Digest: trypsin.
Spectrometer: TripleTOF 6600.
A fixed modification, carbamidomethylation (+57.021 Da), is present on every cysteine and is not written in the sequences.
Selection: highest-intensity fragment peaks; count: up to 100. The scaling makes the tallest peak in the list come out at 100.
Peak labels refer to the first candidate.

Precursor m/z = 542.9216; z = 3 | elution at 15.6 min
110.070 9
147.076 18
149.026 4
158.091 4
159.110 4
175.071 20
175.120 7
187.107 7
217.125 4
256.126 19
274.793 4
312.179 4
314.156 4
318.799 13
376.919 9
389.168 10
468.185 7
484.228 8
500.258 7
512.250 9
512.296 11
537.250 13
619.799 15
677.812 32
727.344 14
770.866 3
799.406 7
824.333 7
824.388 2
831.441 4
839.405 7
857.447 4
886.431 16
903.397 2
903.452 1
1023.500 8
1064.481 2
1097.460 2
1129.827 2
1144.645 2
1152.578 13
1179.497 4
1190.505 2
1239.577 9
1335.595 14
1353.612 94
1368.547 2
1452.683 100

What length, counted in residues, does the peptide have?
Residues: 16.

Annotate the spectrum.
175.120 -> y1 +R, 312.179 -> y2 +H, 512.296 -> y4 +SL, 799.406 -> y7 +ATD, 886.431 -> y8 +S, 1023.500 -> y9 +H, 512.250 -> y9(2+), 619.799 -> y12(2+) +SGA, 1353.612 -> y13 +D, 1452.683 -> y14 +V, 175.071 -> b2 +SS, 389.168 -> b4 +VD, 158.091 -> y1-NH3, 1335.595 -> y13-H2O, 256.126 -> b3-H2O, 1097.460 -> b12-H2O, 147.076 -> a2, 537.250 -> precursor-NH3(3+), 187.107 -> int(SV), 110.070 -> imm(H)

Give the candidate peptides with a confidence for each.
SSVDSGAHSATDSLHR, very strong, 99%

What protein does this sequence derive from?
acylaminoacyl-peptidase (CEY00_Acc04219, A0A2R6RUW4), residues 405 to 420.

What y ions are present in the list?
y1, y2, y4, y7, y8, y9, y12, y13 and y14.

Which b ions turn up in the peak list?
b2 and b4.